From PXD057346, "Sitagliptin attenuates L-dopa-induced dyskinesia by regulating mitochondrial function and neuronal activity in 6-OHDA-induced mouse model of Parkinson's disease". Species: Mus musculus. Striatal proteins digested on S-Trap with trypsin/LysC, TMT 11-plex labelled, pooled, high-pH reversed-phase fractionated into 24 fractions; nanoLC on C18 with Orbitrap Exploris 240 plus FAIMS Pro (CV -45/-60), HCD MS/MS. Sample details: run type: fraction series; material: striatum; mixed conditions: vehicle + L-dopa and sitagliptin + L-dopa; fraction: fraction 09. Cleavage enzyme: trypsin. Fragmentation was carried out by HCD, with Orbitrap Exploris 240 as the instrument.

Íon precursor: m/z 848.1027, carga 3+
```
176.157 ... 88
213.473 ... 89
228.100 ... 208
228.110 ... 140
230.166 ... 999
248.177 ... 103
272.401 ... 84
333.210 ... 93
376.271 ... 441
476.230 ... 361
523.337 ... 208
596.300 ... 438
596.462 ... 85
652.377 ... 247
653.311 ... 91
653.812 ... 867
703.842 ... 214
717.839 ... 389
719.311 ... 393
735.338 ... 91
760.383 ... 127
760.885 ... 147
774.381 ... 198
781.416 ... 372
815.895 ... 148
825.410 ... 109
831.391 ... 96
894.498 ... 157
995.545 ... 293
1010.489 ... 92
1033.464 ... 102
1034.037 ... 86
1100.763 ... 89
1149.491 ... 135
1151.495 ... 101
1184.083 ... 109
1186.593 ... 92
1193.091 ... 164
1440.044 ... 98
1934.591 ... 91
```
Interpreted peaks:
376.27: y1
523.34: y2
652.38: y3
781.42: y4
894.50: y5
995.55: y6
1034.04: y13^2+
476.23: b2
719.31: b4
596.30: b6^2+
653.81: b7^2+
717.84: b8^2+
774.38: b9^2+
1010.49: b13^2+
815.90: b10-H2O^2+
333.21: a1
230.17: whole tag
Match: [TMT6plex]-MDQDK[TMT6plex]DDQITLEEFK[TMT6plex], probability 99%
Chemical formula: C102[13C]12H183N22[15N]3O37S
Share of listed intensity explained: 69%
Cleavages seen: 11 of 14
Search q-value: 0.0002
Protein: Hippocalcin-like protein 4 (Hpcal4, Q8BGZ1)
Observed mass: 2541.286 Da
Order not shown by the fragments: M1-D2, Q3-D4, K5-D6